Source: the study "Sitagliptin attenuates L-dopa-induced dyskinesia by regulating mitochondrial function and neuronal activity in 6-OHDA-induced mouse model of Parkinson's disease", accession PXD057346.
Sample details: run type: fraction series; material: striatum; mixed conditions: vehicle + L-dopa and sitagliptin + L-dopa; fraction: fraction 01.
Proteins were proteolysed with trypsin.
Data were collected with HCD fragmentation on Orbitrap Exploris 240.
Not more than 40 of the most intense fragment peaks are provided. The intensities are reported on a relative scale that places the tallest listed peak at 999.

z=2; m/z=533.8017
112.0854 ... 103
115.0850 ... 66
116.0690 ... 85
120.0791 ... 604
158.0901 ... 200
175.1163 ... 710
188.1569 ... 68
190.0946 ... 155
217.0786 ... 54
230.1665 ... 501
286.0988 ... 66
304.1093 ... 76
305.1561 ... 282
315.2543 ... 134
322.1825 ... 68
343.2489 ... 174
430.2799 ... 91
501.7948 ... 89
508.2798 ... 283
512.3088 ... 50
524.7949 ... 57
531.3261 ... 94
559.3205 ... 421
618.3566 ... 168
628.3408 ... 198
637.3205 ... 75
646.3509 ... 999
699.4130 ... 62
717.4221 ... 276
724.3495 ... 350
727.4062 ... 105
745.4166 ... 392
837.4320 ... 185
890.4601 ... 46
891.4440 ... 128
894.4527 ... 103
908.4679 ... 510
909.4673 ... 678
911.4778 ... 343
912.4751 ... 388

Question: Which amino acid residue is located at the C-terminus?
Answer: The residue is arginine (R).

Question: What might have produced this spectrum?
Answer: (+229.16)-LSESVFR (99%)

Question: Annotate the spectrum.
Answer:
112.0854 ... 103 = R-NH3 immonium
115.0850 ... 66 = unassigned
116.0690 ... 85 = unassigned
120.0791 ... 604 = F immonium
158.0901 ... 200 = y1-NH3
175.1163 ... 710 = y1
188.1569 ... 68 = unassigned
190.0946 ... 155 = unassigned
217.0786 ... 54 = internal SE
230.1665 ... 501 = tag ion
286.0988 ... 66 = internal SES-H2O
304.1093 ... 76 = internal SES
305.1561 ... 282 = y2-NH3
315.2543 ... 134 = a1
322.1825 ... 68 = y2
343.2489 ... 174 = b1
430.2799 ... 91 = b2
501.7948 ... 89 = unassigned
508.2798 ... 283 = y4
512.3088 ... 50 = unassigned
524.7949 ... 57 = prec-H2O²⁺
531.3261 ... 94 = a3
559.3205 ... 421 = b3
618.3566 ... 168 = a4
628.3408 ... 198 = b4-H2O
637.3205 ... 75 = y5
646.3509 ... 999 = b4
699.4130 ... 62 = unassigned
717.4221 ... 276 = a5
724.3495 ... 350 = y6
727.4062 ... 105 = b5-H2O
745.4166 ... 392 = b5
837.4320 ... 185 = unassigned
890.4601 ... 46 = unassigned
891.4440 ... 128 = unassigned
894.4527 ... 103 = unassigned
908.4679 ... 510 = unassigned
909.4673 ... 678 = unassigned
911.4778 ... 343 = unassigned
912.4751 ... 388 = unassigned

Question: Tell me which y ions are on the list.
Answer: y1, y2, y4, y5 and y6.